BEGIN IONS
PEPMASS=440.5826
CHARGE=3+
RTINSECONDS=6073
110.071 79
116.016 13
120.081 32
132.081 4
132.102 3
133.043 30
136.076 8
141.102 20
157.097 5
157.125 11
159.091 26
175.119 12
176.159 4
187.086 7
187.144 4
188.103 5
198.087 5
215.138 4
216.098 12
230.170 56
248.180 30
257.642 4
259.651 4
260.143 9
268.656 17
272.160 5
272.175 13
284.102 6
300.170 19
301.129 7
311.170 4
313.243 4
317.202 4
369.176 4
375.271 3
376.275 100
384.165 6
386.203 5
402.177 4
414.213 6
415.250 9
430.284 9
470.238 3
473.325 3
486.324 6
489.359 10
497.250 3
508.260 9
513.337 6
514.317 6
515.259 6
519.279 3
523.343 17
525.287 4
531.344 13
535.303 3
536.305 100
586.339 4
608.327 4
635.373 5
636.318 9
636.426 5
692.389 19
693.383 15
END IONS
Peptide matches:
  LWNTLGVC(cam)K(tmt) (prob. 99%)
Mods: carbamidomethylation on C8 and a TMT 6/10/11-plex tag on K9; Elemental formula: C57[13C]4H99N14[15N]O15S; Precursor error: -0.8 ppm; Matched intensity: 50%; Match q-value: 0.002; Organism: Mus musculus; Neutral mass: 1318.726 Da; Order not fixed by the main ion series: L1-W2
Peak labels: y1 (376.28), y2 (536.31), cleaved tag (230.17), imm(C(cam)) (133.04), imm(W) (159.09), y4 (692.39), b2 (300.17), y2 2+ (268.66), a2 (272.18), y2-NH3 2+ (260.14), b4 (515.26), internal WNT-H2O (384.17), b3 (414.21), y3 (635.37), internal TLG (272.16), internal NTLG (386.20), internal WNT (402.18), y2-NH3 (519.28), b4-H2O (497.25)

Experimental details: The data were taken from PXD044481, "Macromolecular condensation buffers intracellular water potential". Taxonomy: Mus musculus. Conditions of this sample: material: primary lung fibroblasts; tmt channels: control, hypoosmotic, hyperosmotic, low temperature, high temperature (duplicates) mixed in one run. The proteins underwent trypsin digestion. Mass spectrometer: Q Exactive. Fragmentation method: HCD.